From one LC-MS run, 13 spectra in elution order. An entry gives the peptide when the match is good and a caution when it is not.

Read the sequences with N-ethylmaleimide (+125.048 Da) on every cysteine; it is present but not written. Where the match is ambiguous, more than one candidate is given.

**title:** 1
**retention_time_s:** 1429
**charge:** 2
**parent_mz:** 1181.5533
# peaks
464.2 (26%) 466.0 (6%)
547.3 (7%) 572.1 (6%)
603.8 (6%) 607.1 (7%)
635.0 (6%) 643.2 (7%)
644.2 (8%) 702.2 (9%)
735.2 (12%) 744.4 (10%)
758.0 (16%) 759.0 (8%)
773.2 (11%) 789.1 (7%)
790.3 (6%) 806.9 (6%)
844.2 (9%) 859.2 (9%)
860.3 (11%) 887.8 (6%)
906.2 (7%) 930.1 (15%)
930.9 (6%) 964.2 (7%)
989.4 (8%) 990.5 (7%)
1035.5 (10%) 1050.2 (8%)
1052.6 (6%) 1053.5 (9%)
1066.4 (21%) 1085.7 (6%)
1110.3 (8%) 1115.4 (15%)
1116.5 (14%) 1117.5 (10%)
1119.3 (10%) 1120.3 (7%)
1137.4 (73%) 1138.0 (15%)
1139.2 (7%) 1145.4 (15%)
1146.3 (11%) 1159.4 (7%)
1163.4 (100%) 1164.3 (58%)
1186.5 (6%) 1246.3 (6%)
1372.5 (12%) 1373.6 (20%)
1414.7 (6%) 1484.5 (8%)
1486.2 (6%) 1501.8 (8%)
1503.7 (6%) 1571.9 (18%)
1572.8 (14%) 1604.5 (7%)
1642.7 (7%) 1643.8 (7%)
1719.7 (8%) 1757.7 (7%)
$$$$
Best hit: LYEQANAAQGEAGQ[Deamidated]ATDAQEAPK [about even, 60%]; alternatively LYEQANAAQGEAGQATDAQEAPK at M+1 [less likely, 20%]; alternatively LYEQANAAQ[Deamidated]GEAGQATDAQEAPK [less likely, 10%]
Deamidation and a 13C precursor both add about 1 Da.
Ion assignments (top candidate):
1373.6,y14
773.2,b7-NH3
702.2,b6-NH3
859.2,y8
844.2,b8-NH3
989.4,b9
1501.8,y15
1719.7,b17
643.2,y6
1757.7,y18
1604.5,b16
1503.7,b15
1414.7,b14-H2O

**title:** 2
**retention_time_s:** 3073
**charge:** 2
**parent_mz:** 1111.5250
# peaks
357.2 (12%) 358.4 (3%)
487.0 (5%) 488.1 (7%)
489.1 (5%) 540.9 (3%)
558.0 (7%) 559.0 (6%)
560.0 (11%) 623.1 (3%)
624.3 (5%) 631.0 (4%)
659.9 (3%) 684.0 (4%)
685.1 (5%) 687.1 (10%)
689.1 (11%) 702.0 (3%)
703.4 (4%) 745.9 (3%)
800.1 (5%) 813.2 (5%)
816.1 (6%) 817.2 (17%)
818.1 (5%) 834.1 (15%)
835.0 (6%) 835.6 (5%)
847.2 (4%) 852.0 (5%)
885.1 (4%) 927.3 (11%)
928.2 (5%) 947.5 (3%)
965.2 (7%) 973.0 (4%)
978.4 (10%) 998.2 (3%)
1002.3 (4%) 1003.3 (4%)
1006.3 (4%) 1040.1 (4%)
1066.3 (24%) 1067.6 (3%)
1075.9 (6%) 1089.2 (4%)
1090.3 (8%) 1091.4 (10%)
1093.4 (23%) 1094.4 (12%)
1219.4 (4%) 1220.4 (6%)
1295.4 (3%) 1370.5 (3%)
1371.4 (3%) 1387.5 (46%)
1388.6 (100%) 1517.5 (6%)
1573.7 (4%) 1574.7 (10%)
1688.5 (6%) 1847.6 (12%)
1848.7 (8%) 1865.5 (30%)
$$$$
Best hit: IYADANGEPAEYNENNVPLK at M+1 [less likely, 30%]; alternatively IYADANGEPAEYN[Deamidated]ENNVPLK [less likely, 25%]; alternatively IYADAN[Deamidated]GEPAEYNENNVPLK [less likely, 20%]; alternatively IYADANGEPAEYNEN[Deamidated]NVPLK [less likely, 10%]; alternatively none of these [less likely, 15%]
Deamidation and a 13C precursor both add about 1 Da.
Ion assignments (top candidate):
1387.5,y12
817.2,b8-NH3
834.1,b8
357.2,y3
1847.6,b17-NH3
927.3,y8
687.1,b7-H2O
1848.7,b17-NH3 isotope
1090.3,y9
835.0,b8 isotope
816.1,b8-H2O
928.2,y8 isotope
818.1,b8-NH3 isotope
685.1,y12-H2O++
813.2,y7
1573.7,y14
1219.4,y10
973.0,y18++
1002.3,b10
631.0,b6-NH3
1371.4,y12-NH3 isotope
1370.5,y12-NH3

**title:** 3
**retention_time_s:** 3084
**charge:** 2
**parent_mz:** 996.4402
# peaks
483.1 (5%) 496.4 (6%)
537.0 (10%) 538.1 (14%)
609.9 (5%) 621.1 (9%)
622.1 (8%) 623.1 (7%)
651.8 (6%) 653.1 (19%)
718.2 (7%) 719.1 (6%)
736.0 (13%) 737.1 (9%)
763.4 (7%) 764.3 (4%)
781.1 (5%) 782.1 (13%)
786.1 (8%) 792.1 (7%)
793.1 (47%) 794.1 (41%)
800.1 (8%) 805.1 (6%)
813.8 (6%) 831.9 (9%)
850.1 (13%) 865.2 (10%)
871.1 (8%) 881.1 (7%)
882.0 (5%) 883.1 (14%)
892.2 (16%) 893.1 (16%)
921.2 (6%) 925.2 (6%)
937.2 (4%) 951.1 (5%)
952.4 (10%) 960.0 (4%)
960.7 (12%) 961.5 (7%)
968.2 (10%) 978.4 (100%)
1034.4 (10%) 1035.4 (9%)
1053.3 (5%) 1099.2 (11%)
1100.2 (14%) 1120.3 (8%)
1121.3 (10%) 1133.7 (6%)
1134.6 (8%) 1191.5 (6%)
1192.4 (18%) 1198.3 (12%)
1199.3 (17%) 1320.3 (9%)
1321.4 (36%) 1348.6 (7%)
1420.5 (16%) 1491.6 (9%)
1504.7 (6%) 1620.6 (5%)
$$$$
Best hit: AGDGAEAVEAEVVGDSEEEK at M+1 [highly likely, 90%]
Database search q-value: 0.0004
Ion assignments:
793.1,y7
653.1,b8-H2O
892.2,y8
736.0,y6
782.1,b9-H2O
960.7,y19++
1198.3,b13
1099.2,b12
865.2,y17-H2O++
621.1,y5
1320.3,y12
871.1,b10
800.1,b9
1120.3,y10
718.2,y6-H2O
1191.5,y11
483.1,b6-H2O

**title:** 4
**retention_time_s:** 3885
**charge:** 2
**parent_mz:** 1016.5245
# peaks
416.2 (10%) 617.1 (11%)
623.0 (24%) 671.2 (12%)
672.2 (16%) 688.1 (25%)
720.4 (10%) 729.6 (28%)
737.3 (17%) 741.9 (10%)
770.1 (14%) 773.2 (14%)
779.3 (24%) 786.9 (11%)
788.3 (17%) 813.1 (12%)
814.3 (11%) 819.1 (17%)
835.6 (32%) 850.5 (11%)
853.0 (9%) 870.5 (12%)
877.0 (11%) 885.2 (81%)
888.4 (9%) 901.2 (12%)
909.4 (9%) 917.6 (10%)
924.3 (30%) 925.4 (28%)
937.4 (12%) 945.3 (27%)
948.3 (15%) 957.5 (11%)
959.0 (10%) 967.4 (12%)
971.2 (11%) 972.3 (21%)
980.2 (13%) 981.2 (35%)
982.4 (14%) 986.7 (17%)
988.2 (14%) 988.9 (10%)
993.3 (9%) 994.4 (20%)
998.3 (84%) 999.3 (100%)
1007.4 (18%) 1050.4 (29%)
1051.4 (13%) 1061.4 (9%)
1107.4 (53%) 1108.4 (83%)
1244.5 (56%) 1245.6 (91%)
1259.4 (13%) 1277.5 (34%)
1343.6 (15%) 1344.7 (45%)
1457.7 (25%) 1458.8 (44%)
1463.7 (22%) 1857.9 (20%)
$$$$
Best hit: FDVLVNVHGGGYTGQAGAIR at M+1 [highly likely, 90%]; alternatively FDVLVN[Deamidated]VHGGGYTGQAGAIR [less likely, 10%]
Deamidation and a 13C precursor both add about 1 Da.
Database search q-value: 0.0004
Ion assignments (top candidate):
885.2,y18++
1244.5,y13
1107.4,y12
981.2,b9
835.6,y17++
924.3,b8
1050.4,y11
688.1,b6
1457.7,y15
623.0,y13++
672.2,y7
1343.6,y14
982.4,b9 isotope
770.1,b7-NH3
773.2,y8
1051.4,y11 isotope
671.2,b6-NH3
416.2,y4
993.3,y10

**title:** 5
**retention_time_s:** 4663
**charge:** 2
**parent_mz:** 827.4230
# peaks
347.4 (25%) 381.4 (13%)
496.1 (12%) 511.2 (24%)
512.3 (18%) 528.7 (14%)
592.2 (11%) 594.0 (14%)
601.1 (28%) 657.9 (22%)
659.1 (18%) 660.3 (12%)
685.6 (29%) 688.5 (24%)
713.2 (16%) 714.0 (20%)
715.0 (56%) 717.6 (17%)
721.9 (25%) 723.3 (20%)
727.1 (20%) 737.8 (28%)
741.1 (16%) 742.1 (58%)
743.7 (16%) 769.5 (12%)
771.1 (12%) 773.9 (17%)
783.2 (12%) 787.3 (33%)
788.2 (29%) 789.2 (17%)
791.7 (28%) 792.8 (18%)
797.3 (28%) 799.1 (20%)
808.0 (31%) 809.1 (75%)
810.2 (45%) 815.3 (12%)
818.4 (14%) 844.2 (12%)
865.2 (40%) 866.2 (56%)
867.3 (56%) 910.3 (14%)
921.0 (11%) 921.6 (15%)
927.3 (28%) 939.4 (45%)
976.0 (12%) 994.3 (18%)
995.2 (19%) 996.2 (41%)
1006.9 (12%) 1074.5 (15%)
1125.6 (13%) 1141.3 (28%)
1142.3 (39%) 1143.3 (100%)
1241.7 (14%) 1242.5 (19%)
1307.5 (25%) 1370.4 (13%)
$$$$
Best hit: AVIQVFEGSENMSLK at M+2 [more likely than not, 75%]; alternatively AVIQVFEGSEN[Deamidated]MSLK at M+1 [less likely, 20%]
Deamidation and a 13C precursor both add about 1 Da.
Ion assignments (top candidate):
865.2,y8
787.3,b7
808.0,y7
1141.3,y10
511.2,b5
994.3,y9
844.2,b8
592.2,y5

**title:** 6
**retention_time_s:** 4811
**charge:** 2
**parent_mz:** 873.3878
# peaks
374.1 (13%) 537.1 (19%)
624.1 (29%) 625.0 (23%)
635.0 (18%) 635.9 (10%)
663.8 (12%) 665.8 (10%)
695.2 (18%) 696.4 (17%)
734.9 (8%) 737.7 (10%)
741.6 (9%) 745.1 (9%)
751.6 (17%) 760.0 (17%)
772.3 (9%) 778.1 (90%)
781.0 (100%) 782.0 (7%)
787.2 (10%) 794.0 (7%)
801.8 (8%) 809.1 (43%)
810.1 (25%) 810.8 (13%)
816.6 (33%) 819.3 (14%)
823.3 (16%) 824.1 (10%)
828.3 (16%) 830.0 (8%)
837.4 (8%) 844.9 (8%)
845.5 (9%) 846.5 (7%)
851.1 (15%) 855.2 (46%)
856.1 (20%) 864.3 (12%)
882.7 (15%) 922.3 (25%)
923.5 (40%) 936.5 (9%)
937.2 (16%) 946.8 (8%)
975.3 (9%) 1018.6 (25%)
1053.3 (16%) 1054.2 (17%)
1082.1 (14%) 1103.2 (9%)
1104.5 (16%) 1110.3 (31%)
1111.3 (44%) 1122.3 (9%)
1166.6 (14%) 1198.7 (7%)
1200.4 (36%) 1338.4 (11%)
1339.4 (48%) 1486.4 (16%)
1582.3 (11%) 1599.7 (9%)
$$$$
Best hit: GDAYCGMLN[Deamidated]ASYNLK [more likely than not, 70%]; alternatively GDAYCGMLNASYNLK at M+1 [less likely, 15%]; alternatively none of these [less likely, 15%]
Deamidation and a 13C precursor both add about 1 Da.
Ion assignments (top candidate):
778.1,y13-H2O++
1339.4,y11
1111.3,y10
923.5,y8
624.1,y5
537.1,y4
695.2,y6
635.0,b5
1054.2,y9
751.6,y12++
1486.4,b13
374.1,y3
864.3,p-H2O++
1582.3,b14-NH3
787.2,y13++
635.9,b5 isotope
1122.3,b10
844.9,y14++

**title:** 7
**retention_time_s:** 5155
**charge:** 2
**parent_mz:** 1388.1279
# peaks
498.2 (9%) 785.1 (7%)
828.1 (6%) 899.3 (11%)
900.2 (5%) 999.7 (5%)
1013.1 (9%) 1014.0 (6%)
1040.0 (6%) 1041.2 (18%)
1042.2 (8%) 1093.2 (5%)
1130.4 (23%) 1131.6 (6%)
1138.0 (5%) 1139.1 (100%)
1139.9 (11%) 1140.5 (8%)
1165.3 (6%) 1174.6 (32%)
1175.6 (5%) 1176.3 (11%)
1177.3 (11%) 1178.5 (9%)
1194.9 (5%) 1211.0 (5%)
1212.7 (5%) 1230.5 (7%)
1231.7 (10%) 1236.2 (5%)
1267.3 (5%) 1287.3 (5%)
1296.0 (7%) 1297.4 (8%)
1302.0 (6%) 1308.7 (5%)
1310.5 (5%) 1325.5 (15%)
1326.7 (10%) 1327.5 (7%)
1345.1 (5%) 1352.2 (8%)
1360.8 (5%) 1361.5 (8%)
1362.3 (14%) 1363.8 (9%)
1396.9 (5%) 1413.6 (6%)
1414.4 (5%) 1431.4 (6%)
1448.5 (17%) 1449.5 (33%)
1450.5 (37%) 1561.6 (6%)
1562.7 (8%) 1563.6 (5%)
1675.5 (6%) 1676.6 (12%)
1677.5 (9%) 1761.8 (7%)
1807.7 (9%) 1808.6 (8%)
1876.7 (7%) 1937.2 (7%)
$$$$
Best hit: AIELAPENEMN[Deamidated]ISGQYNNYENMTK at M+1 [less likely, 30%]; alternatively AIELAPENEMNISGQ[Deamidated]YNNYENMTK at M+1 [less likely, 20%]; alternatively AIELAPENEMNISGQYN[Deamidated]NYENMTK at M+1 [less likely, 15%]; alternatively AIELAPENEMNISGQYNN[Deamidated]YENMTK at M+1 [less likely, 10%]; alternatively none of these [less likely, 25%]
Ion assignments (top candidate):
1139.1,y19++
1174.6,y20++
1448.5,y12
1676.6,y14
899.3,y7
1176.3,y9
1807.7,y15
498.2,b5
1677.5,y14 isotope
1361.5,y11
1352.2,y23++
1808.6,y15 isotope
1761.8,b16
1413.6,b13
1165.3,y20-H2O++
1561.6,y13
900.2,y7 isotope
1414.4,b13 isotope

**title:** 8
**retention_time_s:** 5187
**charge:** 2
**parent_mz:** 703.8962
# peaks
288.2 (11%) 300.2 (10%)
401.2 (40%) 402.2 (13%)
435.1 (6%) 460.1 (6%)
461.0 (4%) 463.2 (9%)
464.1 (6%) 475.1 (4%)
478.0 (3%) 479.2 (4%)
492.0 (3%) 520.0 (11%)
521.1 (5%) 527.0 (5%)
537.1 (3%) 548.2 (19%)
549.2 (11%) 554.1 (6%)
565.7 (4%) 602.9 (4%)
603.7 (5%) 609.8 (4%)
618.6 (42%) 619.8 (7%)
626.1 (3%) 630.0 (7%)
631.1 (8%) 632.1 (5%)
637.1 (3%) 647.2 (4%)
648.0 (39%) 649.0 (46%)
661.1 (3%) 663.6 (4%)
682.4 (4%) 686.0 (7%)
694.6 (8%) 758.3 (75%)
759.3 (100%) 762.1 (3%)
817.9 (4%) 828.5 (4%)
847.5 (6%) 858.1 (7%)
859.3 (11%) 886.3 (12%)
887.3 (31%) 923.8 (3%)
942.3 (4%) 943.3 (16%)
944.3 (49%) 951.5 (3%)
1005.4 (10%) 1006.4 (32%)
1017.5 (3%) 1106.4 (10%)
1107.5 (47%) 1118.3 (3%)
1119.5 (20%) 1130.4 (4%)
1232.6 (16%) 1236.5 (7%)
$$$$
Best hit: AVEYGQ[Deamidated]PLFIIR [more likely than not, 75%]; alternatively AVEYGQPLFIIR at M+1 [less likely, 15%]
Deamidation and a 13C precursor both add about 1 Da.
Ion assignments (top candidate):
758.3,y6
944.3,y8
1107.5,y9
649.0,b6
618.6,y10++
401.2,y3
1006.4,b9
887.3,y7
1119.5,b10
548.2,y4
1232.6,b11
402.2,y3 isotope
288.2,y2
859.3,b8
520.0,b5
300.2,b3
463.2,b4
694.6,p-H2O++
631.1,b6-H2O
1236.5,y10
435.1,a4
521.1,b5 isotope
492.0,a5

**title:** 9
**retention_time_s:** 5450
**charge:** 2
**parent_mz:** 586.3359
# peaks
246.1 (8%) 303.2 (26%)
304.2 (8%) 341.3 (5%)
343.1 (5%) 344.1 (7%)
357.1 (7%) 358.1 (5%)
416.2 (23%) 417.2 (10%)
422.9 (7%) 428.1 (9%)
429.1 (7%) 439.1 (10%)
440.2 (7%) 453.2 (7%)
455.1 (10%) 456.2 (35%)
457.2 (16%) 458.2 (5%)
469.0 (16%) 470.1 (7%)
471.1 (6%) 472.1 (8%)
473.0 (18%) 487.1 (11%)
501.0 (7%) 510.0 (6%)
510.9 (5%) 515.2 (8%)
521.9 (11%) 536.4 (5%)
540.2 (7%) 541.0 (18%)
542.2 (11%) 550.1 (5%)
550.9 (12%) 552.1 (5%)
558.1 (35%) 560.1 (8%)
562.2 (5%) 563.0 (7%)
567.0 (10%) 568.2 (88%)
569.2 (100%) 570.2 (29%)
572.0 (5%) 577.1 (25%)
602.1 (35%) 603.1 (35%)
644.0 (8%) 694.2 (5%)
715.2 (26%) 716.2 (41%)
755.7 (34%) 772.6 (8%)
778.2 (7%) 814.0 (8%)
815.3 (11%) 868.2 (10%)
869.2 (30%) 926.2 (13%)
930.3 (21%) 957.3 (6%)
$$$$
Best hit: AGIDVLWIGAR at M+1 [almost certain, 99%]
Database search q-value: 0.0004
Ion assignments:
569.2,b6
456.2,b5
602.1,y5
570.2,b6 isotope
715.2,y6
303.2,y3
416.2,y4
521.9,y9++
246.1,y2
357.1,b4

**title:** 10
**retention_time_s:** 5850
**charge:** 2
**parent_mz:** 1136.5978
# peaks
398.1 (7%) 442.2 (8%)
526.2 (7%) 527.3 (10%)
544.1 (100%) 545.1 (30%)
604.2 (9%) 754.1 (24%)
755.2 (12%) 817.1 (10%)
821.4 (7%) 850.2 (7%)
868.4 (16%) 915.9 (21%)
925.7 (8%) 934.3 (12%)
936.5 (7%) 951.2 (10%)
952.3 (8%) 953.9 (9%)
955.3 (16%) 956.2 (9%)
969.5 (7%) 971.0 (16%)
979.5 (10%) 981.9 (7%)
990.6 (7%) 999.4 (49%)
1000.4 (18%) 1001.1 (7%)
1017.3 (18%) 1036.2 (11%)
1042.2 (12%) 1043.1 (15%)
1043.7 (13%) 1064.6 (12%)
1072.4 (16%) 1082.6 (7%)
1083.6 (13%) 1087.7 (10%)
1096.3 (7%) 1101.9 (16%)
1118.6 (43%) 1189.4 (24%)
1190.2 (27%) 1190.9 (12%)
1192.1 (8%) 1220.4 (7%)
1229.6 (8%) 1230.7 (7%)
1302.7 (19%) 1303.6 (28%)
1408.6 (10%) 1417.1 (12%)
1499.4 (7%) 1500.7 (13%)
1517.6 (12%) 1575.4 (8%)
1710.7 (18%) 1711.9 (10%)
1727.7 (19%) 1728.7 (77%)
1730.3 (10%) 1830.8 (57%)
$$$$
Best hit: VTIQPTDTIIFSSNPIPGNEK at M+1 [almost certain, 98%]
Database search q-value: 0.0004
Ion assignments:
544.1,y5
545.1,y5 isotope
1189.4,y11
754.1,y7
1727.7,b16
1710.7,b16-NH3
955.3,y9
868.4,y8
1500.7,b14-NH3
755.2,b7
1517.6,b14
1042.2,y10
1036.2,y19++
951.2,b9-H2O
979.5,y18++
1711.9,b16-NH3 isotope
956.2,y9 isotope
442.2,b4
969.5,b9
850.2,y8-H2O
526.2,y5-H2O

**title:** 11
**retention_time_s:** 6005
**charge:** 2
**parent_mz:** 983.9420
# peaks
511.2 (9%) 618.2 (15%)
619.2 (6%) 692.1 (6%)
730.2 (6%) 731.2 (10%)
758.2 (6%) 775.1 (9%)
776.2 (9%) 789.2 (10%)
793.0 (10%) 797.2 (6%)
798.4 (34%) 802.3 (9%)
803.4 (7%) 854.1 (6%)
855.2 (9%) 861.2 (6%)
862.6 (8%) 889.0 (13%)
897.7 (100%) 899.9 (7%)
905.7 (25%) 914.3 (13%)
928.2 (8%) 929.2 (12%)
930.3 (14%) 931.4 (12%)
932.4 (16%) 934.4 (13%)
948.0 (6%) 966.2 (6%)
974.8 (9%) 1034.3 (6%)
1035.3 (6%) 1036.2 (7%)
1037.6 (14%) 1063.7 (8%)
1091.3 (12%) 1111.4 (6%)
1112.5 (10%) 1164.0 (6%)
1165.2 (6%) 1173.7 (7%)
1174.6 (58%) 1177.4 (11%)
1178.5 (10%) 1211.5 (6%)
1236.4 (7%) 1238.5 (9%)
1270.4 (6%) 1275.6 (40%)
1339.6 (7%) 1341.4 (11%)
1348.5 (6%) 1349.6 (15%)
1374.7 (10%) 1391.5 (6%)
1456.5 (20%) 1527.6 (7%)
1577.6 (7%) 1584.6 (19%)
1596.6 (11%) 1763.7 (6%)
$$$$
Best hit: GDPLGADYDEMAIDLADGK at M+1 [about even, 45%]; alternatively none of these [about even, 55%]
Ion assignments:
897.7,y17++
618.2,y6
1177.4,y11
789.2,b8
731.2,y7
1178.5,y11 isotope
802.3,y8
511.2,b6
619.2,y6 isotope
1348.5,b13

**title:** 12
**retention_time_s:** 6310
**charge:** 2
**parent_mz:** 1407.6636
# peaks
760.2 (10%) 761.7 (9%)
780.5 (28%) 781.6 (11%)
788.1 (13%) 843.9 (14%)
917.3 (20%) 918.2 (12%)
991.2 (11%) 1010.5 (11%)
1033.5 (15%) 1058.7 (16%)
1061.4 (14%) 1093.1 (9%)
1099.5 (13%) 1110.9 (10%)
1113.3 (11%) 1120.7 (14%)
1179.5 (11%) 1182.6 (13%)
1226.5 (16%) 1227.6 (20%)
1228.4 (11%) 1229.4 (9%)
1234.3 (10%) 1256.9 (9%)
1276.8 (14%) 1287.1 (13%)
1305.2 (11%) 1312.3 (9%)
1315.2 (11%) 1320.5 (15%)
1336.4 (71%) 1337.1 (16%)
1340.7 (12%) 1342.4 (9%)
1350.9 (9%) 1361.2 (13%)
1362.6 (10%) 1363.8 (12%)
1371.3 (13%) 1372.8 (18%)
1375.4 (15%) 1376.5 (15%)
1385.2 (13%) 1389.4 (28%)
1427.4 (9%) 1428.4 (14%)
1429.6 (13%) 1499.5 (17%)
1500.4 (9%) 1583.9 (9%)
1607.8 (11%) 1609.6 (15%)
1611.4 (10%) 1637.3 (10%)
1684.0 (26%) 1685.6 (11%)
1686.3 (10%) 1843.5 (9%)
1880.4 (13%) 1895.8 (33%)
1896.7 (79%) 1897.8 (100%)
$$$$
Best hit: LPSDYLVEPDN[Deamidated]AASLNSFVSSTQDSR at M+1 [about even, 50%]; alternatively LPSDYLVEPDNAASLN[Deamidated]SFVSSTQDSR at M+1 [less likely, 10%]; alternatively LPSDYLVEPDNAASLNSFVSSTQDSR at M+2 [less likely, 5%]; alternatively none of these [less likely, 35%]
Deamidation and a 13C precursor both add about 1 Da.
Ion assignments (top candidate):
1897.8,y18 isotope
1896.7,y18
780.5,y7
917.3,b8
1227.6,y11 or b11-NH3
1226.5,b11-H2O
1340.7,y12
918.2,b8 isotope
1113.3,y10
781.6,y7 isotope
760.2,a7
1427.4,y13

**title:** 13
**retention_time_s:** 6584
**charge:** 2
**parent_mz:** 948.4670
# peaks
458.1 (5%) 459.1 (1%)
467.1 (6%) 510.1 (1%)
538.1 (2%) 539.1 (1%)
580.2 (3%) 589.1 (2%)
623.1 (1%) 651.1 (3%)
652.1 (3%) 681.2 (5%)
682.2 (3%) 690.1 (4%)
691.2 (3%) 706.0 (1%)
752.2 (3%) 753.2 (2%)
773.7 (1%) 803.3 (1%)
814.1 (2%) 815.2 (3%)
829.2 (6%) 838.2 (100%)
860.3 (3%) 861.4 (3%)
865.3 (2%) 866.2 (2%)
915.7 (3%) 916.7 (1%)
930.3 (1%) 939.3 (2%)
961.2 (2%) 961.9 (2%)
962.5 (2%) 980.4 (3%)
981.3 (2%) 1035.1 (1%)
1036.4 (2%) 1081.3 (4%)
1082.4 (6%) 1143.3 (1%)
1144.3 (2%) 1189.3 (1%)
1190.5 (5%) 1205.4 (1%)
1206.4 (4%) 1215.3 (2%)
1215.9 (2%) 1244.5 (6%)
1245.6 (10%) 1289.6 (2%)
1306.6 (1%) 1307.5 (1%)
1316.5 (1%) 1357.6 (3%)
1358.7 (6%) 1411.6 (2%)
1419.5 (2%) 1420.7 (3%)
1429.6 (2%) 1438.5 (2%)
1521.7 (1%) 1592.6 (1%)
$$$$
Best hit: GYPGYLYSELATLYER at M+1 [almost certain, 99%]
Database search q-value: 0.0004
Ion assignments:
838.2,y14++
1244.5,y10
467.1,y3
681.2,y5
1081.3,y9
651.1,b6
752.2,y6
1357.6,y11
682.2,y5 isotope
580.2,y4
814.1,b7
865.3,y7
538.1,b5

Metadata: enzyme=trypsin. Instrument and fragmentation method: Orbitrap Fusion Lumos, CID. Expect fragment mass errors of up to 0.5 m/z.